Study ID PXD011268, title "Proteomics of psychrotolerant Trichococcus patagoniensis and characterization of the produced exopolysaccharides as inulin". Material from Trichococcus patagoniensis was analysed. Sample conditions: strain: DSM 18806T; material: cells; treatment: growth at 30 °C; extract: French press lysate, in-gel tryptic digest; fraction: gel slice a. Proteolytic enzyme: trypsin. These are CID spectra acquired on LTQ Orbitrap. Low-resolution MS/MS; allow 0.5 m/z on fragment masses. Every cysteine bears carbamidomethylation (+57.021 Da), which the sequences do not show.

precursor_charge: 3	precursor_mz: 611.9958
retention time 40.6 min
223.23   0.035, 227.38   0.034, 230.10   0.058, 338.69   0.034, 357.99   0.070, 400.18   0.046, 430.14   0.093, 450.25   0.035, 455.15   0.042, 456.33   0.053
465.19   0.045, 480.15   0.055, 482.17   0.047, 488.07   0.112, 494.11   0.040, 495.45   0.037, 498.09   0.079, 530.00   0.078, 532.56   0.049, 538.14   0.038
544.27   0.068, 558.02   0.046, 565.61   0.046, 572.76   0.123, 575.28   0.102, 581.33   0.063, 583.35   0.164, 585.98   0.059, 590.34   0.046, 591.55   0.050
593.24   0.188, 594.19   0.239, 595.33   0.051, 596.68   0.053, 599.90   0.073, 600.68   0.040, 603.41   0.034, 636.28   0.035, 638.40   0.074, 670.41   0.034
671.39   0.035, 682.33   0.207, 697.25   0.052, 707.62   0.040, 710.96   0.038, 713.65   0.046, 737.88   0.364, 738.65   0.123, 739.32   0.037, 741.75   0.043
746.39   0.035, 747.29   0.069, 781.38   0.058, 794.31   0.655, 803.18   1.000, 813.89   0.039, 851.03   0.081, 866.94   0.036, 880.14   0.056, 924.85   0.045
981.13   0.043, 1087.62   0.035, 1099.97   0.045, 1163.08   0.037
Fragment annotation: 1087.62 -> y(9), 544.27 -> y(9)++, 682.33 -> y(11)++, 803.18 -> y(13)++, 866.94 -> y(14)++, 357.99 -> b(3), 747.29 -> b(6), 794.31 -> b(13)++, 430.14 -> y(7)++ or y(4)-H2O, 488.07 -> y(8)++ or b(8)++
Sequence: TQQIFEIDPWKVTTK (confidence 99%)
PTMs: none; Molecular formula: C85H132N20O25; Theoretical neutral mass: 1832.9672 Da; Precursor mass error: -0.9 ppm; Cleavages seen: 6 of 14; Taxon: Trichococcus patagoniensis; Precursor neutral mass: 1832.966 Da